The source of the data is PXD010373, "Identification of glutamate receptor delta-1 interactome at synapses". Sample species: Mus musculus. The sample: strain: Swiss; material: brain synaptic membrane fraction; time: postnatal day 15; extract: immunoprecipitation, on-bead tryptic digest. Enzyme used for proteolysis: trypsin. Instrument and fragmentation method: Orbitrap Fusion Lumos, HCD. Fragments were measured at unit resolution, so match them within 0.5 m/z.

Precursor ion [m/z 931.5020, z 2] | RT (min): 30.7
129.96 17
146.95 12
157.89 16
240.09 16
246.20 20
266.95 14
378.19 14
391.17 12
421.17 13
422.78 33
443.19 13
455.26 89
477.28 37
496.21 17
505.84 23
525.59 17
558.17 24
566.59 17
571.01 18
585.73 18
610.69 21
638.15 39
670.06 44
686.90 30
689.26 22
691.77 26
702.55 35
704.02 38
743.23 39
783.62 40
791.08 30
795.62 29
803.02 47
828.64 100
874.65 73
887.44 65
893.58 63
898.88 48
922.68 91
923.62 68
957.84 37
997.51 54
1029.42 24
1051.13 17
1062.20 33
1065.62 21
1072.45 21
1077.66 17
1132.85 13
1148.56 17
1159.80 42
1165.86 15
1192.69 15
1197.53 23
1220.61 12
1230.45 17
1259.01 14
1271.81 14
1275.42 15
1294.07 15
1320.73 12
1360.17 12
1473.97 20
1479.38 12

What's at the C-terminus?
The residue is lysine (K).

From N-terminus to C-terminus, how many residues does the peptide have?
Peptide length = 16 residues.

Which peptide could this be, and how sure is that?
MTVVRQIFPSAKDNQK 95%

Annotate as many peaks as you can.
828.64 b7, 887.44 y8, 922.68 precursor-H2O++, 1159.80 b10, 1473.97 b13

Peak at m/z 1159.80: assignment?
The signal at m/z 1159.80 corresponds to b10, namely the first 10 residues (MTVVRQIFPS), charge 1+.

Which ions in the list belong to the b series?
b7, b10 and b13.